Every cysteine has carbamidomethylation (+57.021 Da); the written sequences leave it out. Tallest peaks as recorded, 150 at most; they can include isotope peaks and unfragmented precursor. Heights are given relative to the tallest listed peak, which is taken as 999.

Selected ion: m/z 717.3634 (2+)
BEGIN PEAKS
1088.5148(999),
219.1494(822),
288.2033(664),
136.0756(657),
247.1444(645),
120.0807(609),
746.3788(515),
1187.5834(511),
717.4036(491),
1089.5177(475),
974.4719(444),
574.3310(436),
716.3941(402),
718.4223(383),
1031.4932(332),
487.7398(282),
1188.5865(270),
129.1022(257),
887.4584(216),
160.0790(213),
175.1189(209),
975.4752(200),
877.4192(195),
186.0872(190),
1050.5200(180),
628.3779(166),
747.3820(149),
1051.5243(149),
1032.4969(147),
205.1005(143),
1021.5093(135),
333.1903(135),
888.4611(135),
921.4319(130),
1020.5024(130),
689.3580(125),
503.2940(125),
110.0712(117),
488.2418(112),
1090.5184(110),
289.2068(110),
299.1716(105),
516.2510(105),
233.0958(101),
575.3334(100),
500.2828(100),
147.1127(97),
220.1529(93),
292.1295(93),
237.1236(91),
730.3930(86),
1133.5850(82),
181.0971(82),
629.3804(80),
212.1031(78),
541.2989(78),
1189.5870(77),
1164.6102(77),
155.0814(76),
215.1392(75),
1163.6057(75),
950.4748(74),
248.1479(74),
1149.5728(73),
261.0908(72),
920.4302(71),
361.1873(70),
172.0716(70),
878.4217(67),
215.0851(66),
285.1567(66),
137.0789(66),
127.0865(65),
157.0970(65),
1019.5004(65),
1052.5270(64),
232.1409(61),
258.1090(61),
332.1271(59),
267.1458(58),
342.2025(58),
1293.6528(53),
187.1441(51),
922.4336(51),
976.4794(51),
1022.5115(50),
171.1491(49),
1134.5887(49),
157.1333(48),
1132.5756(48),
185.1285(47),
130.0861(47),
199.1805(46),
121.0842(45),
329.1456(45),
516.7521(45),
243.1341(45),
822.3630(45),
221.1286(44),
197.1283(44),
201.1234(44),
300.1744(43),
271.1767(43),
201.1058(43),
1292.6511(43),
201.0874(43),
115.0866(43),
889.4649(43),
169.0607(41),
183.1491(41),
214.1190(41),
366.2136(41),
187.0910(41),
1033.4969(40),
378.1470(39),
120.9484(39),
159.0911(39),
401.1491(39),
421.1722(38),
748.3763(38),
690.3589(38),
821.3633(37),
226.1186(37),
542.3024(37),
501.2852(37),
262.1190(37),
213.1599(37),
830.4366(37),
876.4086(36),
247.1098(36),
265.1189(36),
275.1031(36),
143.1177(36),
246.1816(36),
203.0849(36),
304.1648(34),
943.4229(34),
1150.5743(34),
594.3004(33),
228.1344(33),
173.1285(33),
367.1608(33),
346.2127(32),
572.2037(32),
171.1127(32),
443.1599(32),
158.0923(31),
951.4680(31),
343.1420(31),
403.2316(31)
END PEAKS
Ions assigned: y12 (1088.51), a2 (219.15), b2 (247.14), imm. F (120.08), y8 (746.38), y13 (1187.58), y12+i (1089.52), y10 (974.47), y6 (574.33), y11 (1031.49), y10(2+) (487.74), y13+i (1188.59), int VG-CO (129.10), y1 (175.12), y10+i (975.48), y9 (877.42), y8+i (747.38), y11+i (1032.50), y3 (333.19), y7 (689.36), y5 (503.29), y10(2+)+i (488.24), y12+2i (1090.52), y11(2+) (516.25), y6+i (575.33), a2+i (220.15), int GGP (212.10), y13+2i (1189.59), int GP (155.08), int LT (215.14), b2+i (248.15), y9+i (878.42), int GP-CO (127.09), int VG (157.10), y2 (232.14), int LT-CO (187.14), y10+2i (976.48), imm. F+i (121.08), y11(2+)+i (516.75), int LT-H2O (197.13), int VGG (214.12), y11+2i (1033.50), int PMGD (401.15), y7+i (690.36), int GL-CO (143.12), y13(2+) (594.30), b3 (346.21), int GL (171.11), y1-NH3 (158.09), int GGPM (343.14), b4 (403.23)
Ranking:
1. FVVGGPMGDAGLTGR: 99%
PTMs: none | Monoisotopic mass: 1432.7133 Da | Matched intensity: 52% | Backbone bonds with an ion: 12 of 14 | Neutral mass: 1432.712 Da | Residues whose order the peaks leave open: F1-V2, G11-L12

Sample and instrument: Digestion of the proteins employed trypsin. Note that the data were acquired on Orbitrap Exploris 480 with HCD fragmentation.